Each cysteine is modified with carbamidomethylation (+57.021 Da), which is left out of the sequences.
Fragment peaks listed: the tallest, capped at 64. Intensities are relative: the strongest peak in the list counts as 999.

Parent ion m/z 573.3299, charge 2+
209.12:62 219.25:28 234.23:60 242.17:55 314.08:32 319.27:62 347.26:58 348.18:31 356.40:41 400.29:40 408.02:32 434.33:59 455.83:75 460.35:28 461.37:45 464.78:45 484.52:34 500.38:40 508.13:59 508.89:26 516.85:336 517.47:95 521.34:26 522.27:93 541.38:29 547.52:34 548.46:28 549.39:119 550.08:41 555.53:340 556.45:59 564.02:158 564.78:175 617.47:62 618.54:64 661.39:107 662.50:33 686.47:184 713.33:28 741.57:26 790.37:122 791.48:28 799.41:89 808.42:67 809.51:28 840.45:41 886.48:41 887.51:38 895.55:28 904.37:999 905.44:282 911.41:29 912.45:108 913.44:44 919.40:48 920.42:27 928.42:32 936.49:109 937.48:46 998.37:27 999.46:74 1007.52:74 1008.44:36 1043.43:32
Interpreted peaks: 234.23 is y2, 242.17 is b2, 347.26 is y3, 460.35 is y4, 516.85 is y9++, 564.02 is prec-H2O++, 661.39 is y6, 662.50 is y6 13C, 686.47 is b6, 790.37 is y7, 791.48 is y7 13C, 799.41 is b7, 886.48 is y8-H2O, 895.55 is b8-NH3, 904.37 is y8, 905.44 is y8 13C, 912.45 is b8, 913.44 is b8 13C, 999.46 is b9
Likeliest peptide: IKNENSLLSK
Assignment confidence: near certain
Chemical formula: C49H88N14O17
Calculated mass: 1144.6452 Da
Intensity explained: 52%
Measured neutral mass: 1144.645 Da
Order taken from the database: N5-S6

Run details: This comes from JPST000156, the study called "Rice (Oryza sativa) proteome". The specimen is from Oryza sativa. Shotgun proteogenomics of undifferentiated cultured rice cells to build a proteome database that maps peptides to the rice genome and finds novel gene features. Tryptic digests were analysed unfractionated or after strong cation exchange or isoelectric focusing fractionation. Experimental condition: material: undifferentiated cultured cells; extract: tryptic digest. Proteins were digested with trypsin. The mass spectrometer used for acquisition was LTQ Orbitrap. The fragment scans are low resolution (about ±0.5 m/z).